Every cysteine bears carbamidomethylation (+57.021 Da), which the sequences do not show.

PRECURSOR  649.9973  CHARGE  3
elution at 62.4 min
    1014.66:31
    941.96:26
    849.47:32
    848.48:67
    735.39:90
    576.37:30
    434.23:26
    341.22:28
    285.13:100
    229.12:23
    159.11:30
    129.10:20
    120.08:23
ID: SVEEAVEGADIITTVTADK
Certainty: tentative, 60%
Alternative assignments: none of these (tentative, 40%)
Observed mass: 1946.970 Da
Peak annotations:
735.39	y7+
848.48	y8+
159.11	a2+
434.23	y4+
229.12	int(VE)
129.10	y1-H2O+

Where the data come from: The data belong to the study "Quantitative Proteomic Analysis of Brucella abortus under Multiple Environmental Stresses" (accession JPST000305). Origin (species): Brucella abortus. Recorded for this sample: strain: 104-M; material: cells. The digestion used trypsin. Acquisition was done on Q Exactive.